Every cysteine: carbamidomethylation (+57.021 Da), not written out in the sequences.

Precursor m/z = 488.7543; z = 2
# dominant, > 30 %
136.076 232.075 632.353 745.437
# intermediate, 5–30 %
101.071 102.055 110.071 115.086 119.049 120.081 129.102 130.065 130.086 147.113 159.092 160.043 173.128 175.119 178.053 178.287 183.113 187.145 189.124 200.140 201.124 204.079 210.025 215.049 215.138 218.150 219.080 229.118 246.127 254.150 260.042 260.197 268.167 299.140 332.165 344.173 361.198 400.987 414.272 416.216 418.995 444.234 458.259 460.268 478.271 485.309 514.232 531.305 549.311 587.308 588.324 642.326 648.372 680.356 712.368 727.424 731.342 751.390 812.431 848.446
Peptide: ACLTAVWR (prob. 99%)
Modified residues: only the fixed ones
Molecular formula: C43H69N13O11S
Calculated mass: 975.4960 Da
Intensity explained: 34%
Bond coverage: 6 of 7
Residues whose order the peaks leave open: A1-C2
Fragment ions: y1+ 175.12, y2+ 361.20, y3+ 460.27, y4+ 531.31, y5+ 632.35, y6+ 745.44, b2+ 232.08, y2-NH3+ 344.17, y6-H2O+ 727.42, y7-H2O++ 444.23, a2+ 204.08, immonium W 159.09

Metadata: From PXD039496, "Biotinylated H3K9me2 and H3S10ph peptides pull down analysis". The sample was prepared from Mus musculus. Experimental condition: strain: EGFP-SSC cell line; material: spermatogonial stem cell lysate; treatment: H3S10ph peptide bait; time: 48 h differentiation co-culture; extract: biotin-streptavidin peptide pull-down, on-bead digest. Protease used: trypsin. Spectrometer: Orbitrap Fusion Lumos. Note that fragments of known charge are reported as if singly charged.